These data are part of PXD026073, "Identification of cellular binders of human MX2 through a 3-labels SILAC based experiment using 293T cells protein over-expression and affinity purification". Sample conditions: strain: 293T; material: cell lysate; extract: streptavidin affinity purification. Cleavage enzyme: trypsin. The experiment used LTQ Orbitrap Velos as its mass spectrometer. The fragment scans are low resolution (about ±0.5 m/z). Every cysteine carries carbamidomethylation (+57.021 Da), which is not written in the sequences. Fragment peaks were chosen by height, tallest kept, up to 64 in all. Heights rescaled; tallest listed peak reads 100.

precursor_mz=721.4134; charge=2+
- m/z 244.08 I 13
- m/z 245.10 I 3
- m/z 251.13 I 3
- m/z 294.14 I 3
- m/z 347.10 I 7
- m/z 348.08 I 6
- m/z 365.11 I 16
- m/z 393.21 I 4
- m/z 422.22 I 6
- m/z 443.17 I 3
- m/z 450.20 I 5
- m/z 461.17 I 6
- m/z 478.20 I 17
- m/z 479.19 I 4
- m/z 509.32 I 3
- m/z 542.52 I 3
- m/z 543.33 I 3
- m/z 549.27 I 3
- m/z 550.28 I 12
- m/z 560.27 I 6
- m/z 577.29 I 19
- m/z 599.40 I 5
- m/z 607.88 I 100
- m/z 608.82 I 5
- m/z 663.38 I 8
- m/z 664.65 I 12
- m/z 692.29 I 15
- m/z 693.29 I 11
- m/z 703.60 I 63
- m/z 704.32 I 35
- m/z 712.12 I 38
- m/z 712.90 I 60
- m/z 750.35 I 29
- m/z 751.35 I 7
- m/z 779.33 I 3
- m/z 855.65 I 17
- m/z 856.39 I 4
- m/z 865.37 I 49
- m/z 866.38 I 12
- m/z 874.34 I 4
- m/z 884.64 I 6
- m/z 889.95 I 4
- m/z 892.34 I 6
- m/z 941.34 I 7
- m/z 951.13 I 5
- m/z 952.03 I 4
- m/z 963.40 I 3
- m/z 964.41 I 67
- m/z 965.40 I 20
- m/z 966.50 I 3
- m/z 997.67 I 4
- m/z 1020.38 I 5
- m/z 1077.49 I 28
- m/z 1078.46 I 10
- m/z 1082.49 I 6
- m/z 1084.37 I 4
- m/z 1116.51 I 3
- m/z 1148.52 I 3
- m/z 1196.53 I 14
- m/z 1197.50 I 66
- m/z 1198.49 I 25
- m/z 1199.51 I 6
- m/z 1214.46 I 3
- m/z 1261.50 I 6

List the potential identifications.
LNHLVDSLQQLR(+6.02) - 99%

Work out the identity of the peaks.
294.14 y2 | 347.10 b3-H2O | 365.11 b3 | 422.22 y3 | 450.20 a4 | 461.17 b4-NH3 | 478.20 b4 | 479.19 b4 iso1 | 549.27 a5 | 550.28 y4 | 560.27 b5-NH3 | 577.29 b5 | 607.88 y10++ | 663.38 y5 | 664.65 y11++ | 692.29 b6 | 712.12 precursor-H2O++ | 750.35 y6 | 779.33 b7 | 865.37 y7 | 866.38 y7 iso1 | 874.34 b8-H2O | 892.34 b8 | 964.41 y8 | 965.40 y8 iso1 | 1020.38 b9 | 1077.49 y9 | 1078.46 y9 iso1 | 1148.52 b10 | 1196.53 y10-H2O | 1261.50 b11

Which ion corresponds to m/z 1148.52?
The ion at m/z 1148.52 is b10, corresponding to the first 10 residues (LNHLVDSLQQ), charge 1+.

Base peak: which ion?
It is y10++ at m/z 607.88: the last 10 residues (HLVDSLQQLR), charge 2+.

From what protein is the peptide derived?
Nuclear pore complex protein Nup214 (NUP214, P35658), residues 875 to 886.